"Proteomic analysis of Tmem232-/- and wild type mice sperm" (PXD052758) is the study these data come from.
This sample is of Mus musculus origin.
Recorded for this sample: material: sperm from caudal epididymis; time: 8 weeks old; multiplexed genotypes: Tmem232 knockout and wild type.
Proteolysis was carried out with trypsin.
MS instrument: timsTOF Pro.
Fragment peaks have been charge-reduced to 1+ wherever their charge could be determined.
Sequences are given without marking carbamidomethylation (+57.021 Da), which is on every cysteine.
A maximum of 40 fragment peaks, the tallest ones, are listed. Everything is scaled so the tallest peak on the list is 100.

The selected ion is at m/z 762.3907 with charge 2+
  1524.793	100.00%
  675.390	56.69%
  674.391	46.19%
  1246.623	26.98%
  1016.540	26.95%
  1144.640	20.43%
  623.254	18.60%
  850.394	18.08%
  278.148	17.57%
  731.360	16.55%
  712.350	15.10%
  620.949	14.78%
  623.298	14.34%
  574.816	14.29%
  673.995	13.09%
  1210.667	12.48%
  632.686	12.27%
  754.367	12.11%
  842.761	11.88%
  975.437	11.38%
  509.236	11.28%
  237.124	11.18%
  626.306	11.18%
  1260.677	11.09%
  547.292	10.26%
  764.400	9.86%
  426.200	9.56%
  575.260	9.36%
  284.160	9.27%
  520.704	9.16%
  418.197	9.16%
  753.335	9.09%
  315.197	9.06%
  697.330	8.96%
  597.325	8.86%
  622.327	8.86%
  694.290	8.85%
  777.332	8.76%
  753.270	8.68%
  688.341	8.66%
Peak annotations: y2 +MK = 278.15, y6 = 674.39, y9 +DNI = 1016.54, y10 +K = 1144.64, b7 = 850.39, b11 = 1246.62, b9-NH3^2+ = 509.24, a2 = 237.12, internal PSV = 284.16
Match: TYDKDNIPSVIMK (confidence 0.90)
Modifications: none; Elemental formula: C67H110N16O22S; Mass error: -2.2 ppm; Explained intensity: 28%; Backbone bonds with an ion: 4 of 12; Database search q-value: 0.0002; Taxon: Mus musculus; Neutral mass: 1522.767 Da